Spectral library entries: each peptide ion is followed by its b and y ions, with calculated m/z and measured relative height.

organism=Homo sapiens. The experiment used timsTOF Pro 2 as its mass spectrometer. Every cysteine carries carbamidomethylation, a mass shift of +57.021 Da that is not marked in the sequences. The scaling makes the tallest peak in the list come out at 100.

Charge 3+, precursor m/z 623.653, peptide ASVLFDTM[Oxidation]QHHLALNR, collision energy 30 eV
'258.145','9' <b3>
'289.162','7' <y2>
'371.229','6' <b4>
'402.246','4' <y3>
'430.746','6' <y7++>
'473.283','11' <y4>
'518.297','10' <b5>
'568.293','6' <y9++>
'586.367','13' <y5>
'618.817','29' <y10++>
'633.324','1' <b6>
'642.296','6' <b11++>
'676.330','56' <y11++>
'723.426','16' <y6>
'734.356','4' <b13++>
'749.865','100' <y12++>
'806.407','70' <y13++>
'855.941','15' <y14++>
'860.485','5' <y7>
'899.457','12' <y15++>
'988.544','4' <y8>
'1146.525','3' <b10>

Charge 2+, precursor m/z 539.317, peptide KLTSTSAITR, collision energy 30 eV
'242.186','16' <b2>
'531.314','54' <b5>
'547.320','21' <y5>
'648.367','43' <y6>
'689.383','4' <b7>
'735.400','33' <y7>
'836.447','100' <y8>
'903.515','4' <b9>
'949.531','34' <y9>

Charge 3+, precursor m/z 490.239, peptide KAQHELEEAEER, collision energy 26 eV
'233.132','44' <b4++>
'297.653','13' <b5++>
'304.162','31' <y2>
'328.198','24' <b3>
'354.195','27' <b6++>
'381.667','23' <y6++>
'418.717','34' <b7++>
'433.204','46' <y3>
'438.209','5' <y7++>
'465.257','34' <b4>
'483.238','4' <b8++>
'504.241','38' <y4>
'571.260','32' <y9++>
'583.278','10' <b10++>
'594.299','50' <b5>
'633.284','63' <y5>
'635.289','20' <y10++>
'670.807','72' <y11++>
'707.383','39' <b6>
'762.326','100' <y6>
'836.426','33' <b7>
'875.411','50' <y7>
'965.469','32' <b8>
'1004.453','12' <y8>
'1141.512','4' <y9>

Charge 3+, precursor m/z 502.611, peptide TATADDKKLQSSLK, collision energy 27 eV
'347.229','4' <y3>
'434.261','10' <y4>
'466.300','4' <y8++>
'523.814','15' <y9++>
'562.320','4' <y5>
'575.231','3' <b6>
'581.327','8' <y10++>
'616.846','34' <y11++>
'667.370','100' <y12++>
'675.404','6' <y6>
'680.359','5' <b13++>
'702.888','32' <y13++>
'703.326','5' <b7>
'803.499','7' <y7>
'931.594','3' <y8>
'1046.620','2' <y9>
'1161.647','3' <y10>
'1232.684','3' <y11>
'1333.732','2' <y12>

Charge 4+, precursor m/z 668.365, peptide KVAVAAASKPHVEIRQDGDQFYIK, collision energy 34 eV
'228.171','86' <b2>
'299.208','97' <b3>
'423.260','41' <y3>
'469.313','52' <b5>
'530.817','50' <b11++>
'540.350','52' <b6>
'570.329','9' <y4>
'611.388','100' <b7>
'644.872','64' <b13++>
'691.857','28' <y11++>
'698.387','9' <y5>
'698.420','30' <b8>
'805.912','56' <y13++>
'826.515','48' <b9>
'870.436','47' <y7>
'874.442','53' <y14++>
'922.968','38' <y15++>
'987.016','52' <y16++>
'987.032','34' <b19++>
'1030.532','69' <y17++>
'1051.061','25' <b20++>
'1066.050','19' <y18++>
'1101.569','19' <y19++>
'1137.087','90' <y20++>
'1206.127','73' <b22++>
'1269.622','32' <y10>

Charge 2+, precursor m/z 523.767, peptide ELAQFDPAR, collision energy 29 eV
'243.134','58' <b2>
'246.156','42' <y2>
'343.209','38' <y3>
'442.230','24' <b4>
'458.236','35' <y4>
'589.298','19' <b5>
'605.304','100' <y5>
'704.325','30' <b6>
'733.363','26' <y6>
'801.378','29' <b7>
'804.400','43' <y7>
'872.415','6' <b8>
'917.484','6' <y8>

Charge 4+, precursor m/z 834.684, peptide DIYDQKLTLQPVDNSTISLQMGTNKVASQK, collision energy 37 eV
'433.241','29' <y4>
'532.309','57' <y5>
'609.822','100' <b10++>
'696.369','57' <y13++>
'763.362','71' <b6>
'765.396','85' <b13++>
'803.435','88' <y15++>
'875.495','72' <y8>
'876.446','32' <b7>
'903.973','57' <y17++>
'932.516','39' <y9>
'961.486','80' <y18++>
'977.494','27' <b8>
'1011.020','81' <y19++>
'1016.515','41' <b18++>
'1059.547','99' <y20++>
'1090.578','19' <b9>
'1123.576','53' <y21++>
'1191.615','16' <y11>
'1202.607','41' <b21++>
'1218.636','73' <b10>
'1230.642','32' <y23++>

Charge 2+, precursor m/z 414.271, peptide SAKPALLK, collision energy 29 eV
'260.197','100' <y2>
'455.261','54' <b5>
'541.371','54' <y5>
'568.345','49' <b6>
'669.466','23' <y6>

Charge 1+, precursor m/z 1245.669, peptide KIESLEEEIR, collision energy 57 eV
'288.203','32' <y2>
'546.288','42' <y4>
'675.331','47' <y5>
'700.388','15' <b6>
'875.447','100' <y7>
'1071.557','41' <b9>

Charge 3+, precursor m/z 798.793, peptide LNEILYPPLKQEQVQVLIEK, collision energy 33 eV
'228.134','35' <b2>
'357.177','39' <b3>
'389.239','18' <y3>
'470.261','20' <b4>
'478.792','21' <y8++>
'502.324','11' <y4>
'583.345','25' <b5>
'601.392','26' <y5>
'607.343','26' <y10++>
'655.379','14' <b11++>
'671.390','25' <y11++>
'719.901','28' <b12++>
'729.451','8' <y6>
'746.408','33' <b6>
'776.459','19' <y13++>
'783.930','22' <b13++>
'824.985','100' <y14++>
'828.519','37' <y7>
'833.464','21' <b14++>
'843.461','21' <b7>
'906.517','64' <y15++>
'947.028','27' <b16++>
'956.578','14' <y8>
'963.059','34' <y16++>
'1019.601','20' <y17++>
'1053.598','19' <b9>
'1084.122','16' <y18++>
'1085.620','13' <y9>
'1141.144','10' <y19++>
'1181.693','8' <b10>
'1213.679','9' <y10>
'1341.774','24' <y11>

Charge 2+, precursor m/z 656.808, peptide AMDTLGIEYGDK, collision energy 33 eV
'318.112','23' <b3>
'419.159','21' <b4>
'482.225','32' <y4>
'532.244','19' <b5>
'589.265','23' <b6>
'611.267','24' <y5>
'702.349','13' <b7>
'724.351','7' <y6>
'781.373','100' <y7>
'831.392','22' <b8>
'894.457','20' <y8>
'994.455','5' <b9>
'995.504','19' <y9>
'1110.531','32' <y10>
'1166.503','18' <b11>
'1241.572','8' <y11>

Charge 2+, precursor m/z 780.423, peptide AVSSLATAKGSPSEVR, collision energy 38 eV
'458.261','45' <b5>
'529.298','59' <b6>
'587.315','36' <y5>
'630.346','35' <b7>
'674.347','13' <y6>
'701.383','74' <b8>
'731.368','59' <y7>
'859.463','57' <y8>
'886.499','100' <b10>
'930.500','62' <y9>
'973.531','28' <b11>
'1031.548','54' <y10>
'1102.585','36' <y11>
'1286.659','61' <b14>
'1385.727','34' <b15>